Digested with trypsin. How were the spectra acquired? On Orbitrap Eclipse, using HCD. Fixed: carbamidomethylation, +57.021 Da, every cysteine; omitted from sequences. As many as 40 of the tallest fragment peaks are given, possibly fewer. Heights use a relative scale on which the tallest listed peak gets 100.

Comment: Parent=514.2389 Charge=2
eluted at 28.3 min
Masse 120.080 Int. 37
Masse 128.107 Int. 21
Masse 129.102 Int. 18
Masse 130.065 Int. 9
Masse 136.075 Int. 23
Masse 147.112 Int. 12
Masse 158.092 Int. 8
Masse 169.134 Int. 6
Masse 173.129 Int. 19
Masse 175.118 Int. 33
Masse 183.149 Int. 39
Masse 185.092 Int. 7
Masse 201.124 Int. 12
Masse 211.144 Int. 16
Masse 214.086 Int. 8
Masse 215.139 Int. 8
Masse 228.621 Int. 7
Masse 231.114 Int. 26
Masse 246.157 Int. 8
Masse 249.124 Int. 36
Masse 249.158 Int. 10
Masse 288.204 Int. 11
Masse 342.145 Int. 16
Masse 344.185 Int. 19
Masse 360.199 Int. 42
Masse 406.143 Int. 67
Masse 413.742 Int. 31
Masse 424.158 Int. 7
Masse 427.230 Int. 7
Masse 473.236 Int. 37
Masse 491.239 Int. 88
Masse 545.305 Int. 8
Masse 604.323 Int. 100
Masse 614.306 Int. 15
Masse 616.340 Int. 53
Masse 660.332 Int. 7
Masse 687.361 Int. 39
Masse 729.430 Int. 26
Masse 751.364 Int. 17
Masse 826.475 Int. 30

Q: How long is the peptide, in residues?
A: The peptide is 8 residues long.

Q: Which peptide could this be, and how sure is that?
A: EFM[Oxidation]LMNAR, probability 99%

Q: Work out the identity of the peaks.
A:
175.118	y1+
246.157	y2+
360.199	y3+
491.239	y4+
604.323	y5+
751.364	y6+
424.158	b3+
158.092	y1-NH3+
687.361	y6-CH4SO+
406.143	b3-H2O+
249.124	a2+
120.080	imm. F
Probable second peptide in the scan: LSPLAQELR, charge 2, m/z 513.80; its peaks: b2+ 201.124, y2+ 288.204, y4+ 545.305, y5+ 616.340, y6+ 729.430, y7+ 826.475